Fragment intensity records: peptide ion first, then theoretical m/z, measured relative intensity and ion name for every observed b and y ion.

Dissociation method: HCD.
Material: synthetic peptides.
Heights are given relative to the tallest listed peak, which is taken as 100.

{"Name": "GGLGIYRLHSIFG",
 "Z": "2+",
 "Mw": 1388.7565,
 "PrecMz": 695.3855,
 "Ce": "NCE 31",
 "mz": [223.11,228.13,285.16,336.19,398.24,423.22,484.28,527.79,553.31,560.28,581.82,584.34,638.36,657.87,666.87,717.40,829.47,830.49,967.55,992.53,1054.58,1105.62,1162.64,1167.66],
 "RelativeIntensity": [26,4,14,3,4,2,32,100,2,5,5,29,3,15,2,6,4,9,18,15,9,3,9,4],
 "assignment": ["y2","b3","b4","y3","b5","y4","b9^2","b10^2","y9^2","y5","y10^2","b11^2","y11^2","b12^2","y12^2","b7","y7","b8","b9","y8","b10","y9","y10","b11"]}

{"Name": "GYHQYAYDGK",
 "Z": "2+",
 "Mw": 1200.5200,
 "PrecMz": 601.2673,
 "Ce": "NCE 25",
 "mz": [204.13,319.16,358.15,482.22,486.21,491.22,553.26,572.76,649.27,716.33,720.31,844.38,883.37,981.44,998.40],
 "RelativeIntensity": [43,10,24,10,14,100,10,5,10,24,10,29,5,10,24],
 "assignment": ["y2","y3","b3","y4","b4","y8^2","y5","y9^2","b5","y6","b6","y7","b7","y8","b8"]}

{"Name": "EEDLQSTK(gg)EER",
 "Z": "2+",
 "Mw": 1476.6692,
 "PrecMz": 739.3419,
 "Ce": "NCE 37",
 "mz": [175.12,259.09,304.16,374.12,433.20,675.34,776.39,863.42,991.48,1104.56,1219.59],
 "RelativeIntensity": [19,8,16,20,13,18,27,100,55,17,18],
 "assignment": ["y1","b2","y2","b3","y3","y4","y5","y6","y7","y8","y9"]}

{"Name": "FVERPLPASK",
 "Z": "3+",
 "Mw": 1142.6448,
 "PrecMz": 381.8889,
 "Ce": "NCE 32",
 "mz": [147.11,201.62,234.14,247.14,266.65,305.18,306.69,315.17,384.74,402.23,449.26,498.80,515.32,532.29,612.37,629.34,742.42,897.52,910.51],
 "RelativeIntensity": [62,11,99,13,10,23,1,9,26,80,100,100,4,15,18,4,15,4,1],
 "assignment": ["y1","y4^2","y2","b2","b4^2","y3","y6^2","b5^2","y7^2","y4","y8^2","y9^2","y5","b4","y6","b5","b6","y8","b8"]}

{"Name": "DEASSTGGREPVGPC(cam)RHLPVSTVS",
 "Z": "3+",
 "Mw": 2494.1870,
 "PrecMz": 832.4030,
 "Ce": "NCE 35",
 "mz": [205.12,245.08,316.11,393.20,403.15,589.32,817.92,828.87,897.40,952.99,953.94,990.41,1003.52,1047.03,1052.01,1090.55,1095.52,1126.07,1146.05,1186.53],
 "RelativeIntensity": [16,100,30,1,9,10,4,10,32,6,43,6,8,11,10,12,6,11,6,2],
 "assignment": ["y2","b2","b3","y4","b4","y6","y15^2","b16^2","b17^2","y18^2","b18^2","b10","y19^2","y20^2","b20^2","y21^2","b21^2","y22^2","b22^2","b12"]}

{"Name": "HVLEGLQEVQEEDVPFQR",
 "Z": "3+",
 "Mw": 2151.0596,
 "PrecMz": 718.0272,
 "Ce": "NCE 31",
 "mz": [175.12,237.13,274.15,303.18,325.19,350.22,389.22,450.25,453.74,479.26,503.27,536.28,547.30,574.27,631.82,646.37,649.37,761.39,777.43,890.44,906.47,1005.54,1019.48,1133.59,1147.54,1246.61,1262.64,1375.65,1506.71],
 "RelativeIntensity": [9,9,12,4,8,5,8,6,15,9,4,17,100,1,4,32,33,19,24,21,48,20,25,6,20,3,2,2,3],
 "assignment": ["y1","b2","y4^2","y2","b6^2","b3","b7^2","y3","b8^2","b4","b9^2","b5","y4","y9^2","b11^2","y5","b6","y6","b7","y7","b8","b9","y8","b10","y9","y10","b11","y11","b13"]}